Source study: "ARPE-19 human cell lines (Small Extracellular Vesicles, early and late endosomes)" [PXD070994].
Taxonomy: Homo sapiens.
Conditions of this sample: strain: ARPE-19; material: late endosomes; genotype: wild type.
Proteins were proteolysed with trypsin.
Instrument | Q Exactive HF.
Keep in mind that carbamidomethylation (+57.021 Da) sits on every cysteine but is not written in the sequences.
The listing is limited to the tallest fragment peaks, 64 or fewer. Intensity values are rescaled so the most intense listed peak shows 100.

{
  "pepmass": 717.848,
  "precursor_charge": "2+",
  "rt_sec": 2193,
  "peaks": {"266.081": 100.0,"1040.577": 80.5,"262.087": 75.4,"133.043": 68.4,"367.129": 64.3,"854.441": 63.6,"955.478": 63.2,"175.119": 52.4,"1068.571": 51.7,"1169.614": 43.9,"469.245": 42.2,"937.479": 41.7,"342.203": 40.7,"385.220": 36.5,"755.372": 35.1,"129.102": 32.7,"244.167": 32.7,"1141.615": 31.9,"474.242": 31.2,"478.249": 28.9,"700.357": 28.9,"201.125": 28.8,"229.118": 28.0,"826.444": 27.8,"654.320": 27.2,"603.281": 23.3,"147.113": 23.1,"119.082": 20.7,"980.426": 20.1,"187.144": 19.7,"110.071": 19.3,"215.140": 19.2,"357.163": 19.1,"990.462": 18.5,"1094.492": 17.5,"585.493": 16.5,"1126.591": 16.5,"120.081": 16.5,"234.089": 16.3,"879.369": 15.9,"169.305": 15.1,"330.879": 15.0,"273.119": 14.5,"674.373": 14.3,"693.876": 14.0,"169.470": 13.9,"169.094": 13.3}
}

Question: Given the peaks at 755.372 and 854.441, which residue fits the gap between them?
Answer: That is a gap of 99.069, so it matches valine (V) (residue mass 99.068).

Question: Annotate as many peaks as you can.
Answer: 266.081 [y(2)], 367.129 [y(3)], 229.118 [b(2)], 385.220 [b(3)], 654.320 [b(6)], 755.372 [b(7)], 854.441 [b(8)], 955.478 [b(9)], 478.249 [b(9)++], 1068.571 [b(10)], 1169.614 [b(11)], 937.479 [b(9)-H2O], 469.245 [b(9)-H2O++], 201.125 [a(2)], 826.444 [a(8)], 1040.577 [a(10)], 187.144 [internal-TI-CO], 215.140 [internal-TI], 234.089 [internal-TC-CO], 262.087 [internal-TC], 133.043 [immonium C(cam)]

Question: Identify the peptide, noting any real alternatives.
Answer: DLRPGDTVTITCS
Assignment confidence: 99%

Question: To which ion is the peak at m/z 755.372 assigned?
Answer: The m/z 755.372 peak is b(7), meaning the first 7 residues (DLRPGDT), charge 1+.